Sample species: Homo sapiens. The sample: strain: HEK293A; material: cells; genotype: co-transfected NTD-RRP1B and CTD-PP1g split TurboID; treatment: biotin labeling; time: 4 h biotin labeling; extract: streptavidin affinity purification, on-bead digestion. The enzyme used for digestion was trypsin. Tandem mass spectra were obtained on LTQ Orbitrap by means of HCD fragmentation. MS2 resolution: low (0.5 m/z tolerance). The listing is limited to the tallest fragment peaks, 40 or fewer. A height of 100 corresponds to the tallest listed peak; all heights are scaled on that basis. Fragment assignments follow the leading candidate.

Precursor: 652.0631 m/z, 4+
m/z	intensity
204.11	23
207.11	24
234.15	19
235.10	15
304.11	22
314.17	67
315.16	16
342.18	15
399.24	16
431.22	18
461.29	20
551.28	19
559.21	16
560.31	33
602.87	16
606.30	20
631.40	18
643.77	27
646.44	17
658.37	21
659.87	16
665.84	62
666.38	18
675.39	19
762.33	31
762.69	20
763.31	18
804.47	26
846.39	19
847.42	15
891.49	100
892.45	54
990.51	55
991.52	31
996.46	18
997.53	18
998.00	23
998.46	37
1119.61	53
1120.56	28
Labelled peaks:
204.11,y2
304.11,b3-H2O
606.30,y11 2+
631.40,b12-H2O 2+
658.37,y6-NH3
665.84,y18 3+
675.39,y6
762.33,y7
996.46,y9
998.46,y18 2+
ID: SSFSSDPDEKAQDSKAYSKITEGK (0.90)
PTMs: none; Formula: C110H173N29O44; Calculated monoisotopic mass: 2604.2191 Da; Error: +1.6 ppm; Cleavages seen: 6 of 23; Observed mass: 2604.223 Da; Residues the ladder does not order: S1-D6, P7-D13, S14-K15, A16-Y17, K19-E22, G23-K24